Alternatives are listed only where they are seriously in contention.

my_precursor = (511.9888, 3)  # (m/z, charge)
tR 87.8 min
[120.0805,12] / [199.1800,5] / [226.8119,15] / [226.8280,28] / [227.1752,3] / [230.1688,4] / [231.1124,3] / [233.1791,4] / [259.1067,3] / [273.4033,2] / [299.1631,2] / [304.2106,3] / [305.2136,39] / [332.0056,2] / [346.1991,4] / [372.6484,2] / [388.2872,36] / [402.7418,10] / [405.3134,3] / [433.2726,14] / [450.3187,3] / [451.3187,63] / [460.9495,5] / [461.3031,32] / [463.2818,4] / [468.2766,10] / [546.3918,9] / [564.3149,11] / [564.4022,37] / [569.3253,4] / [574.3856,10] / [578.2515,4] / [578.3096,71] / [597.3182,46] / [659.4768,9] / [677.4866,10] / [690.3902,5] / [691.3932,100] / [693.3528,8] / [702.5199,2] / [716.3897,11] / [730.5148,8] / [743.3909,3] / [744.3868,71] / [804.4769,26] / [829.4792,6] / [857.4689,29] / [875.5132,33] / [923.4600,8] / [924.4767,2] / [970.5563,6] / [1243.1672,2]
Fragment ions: 451.3187 y1 +K[TMTpro] | 564.4022 y2 +L | 677.4866 y3 +L | 468.2766 b1 +[TMTpro]-Y | 597.3182 b2 +E | 744.3868 b3 +F | 857.4689 b4 +L | 970.5563 b5 +L | 546.3918 y2-H2O | 659.4768 y3-H2O | 569.3253 a2 | 716.3897 a3 | 829.4792 a4 | 120.0805 imm(F) | 305.2136 intact tag
Potential peptides:
- [TMTpro]-YEFLLLK[TMTpro] (prob. 0.99)
Modifications: a TMTpro tag on the N-terminus and a TMTpro tag on K7 | Calculated mass: 1532.9463 Da | Observed mass: 1532.945 Da

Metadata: Digestion of the proteins employed trypsin. Instrument of acquisition: Orbitrap Fusion Lumos.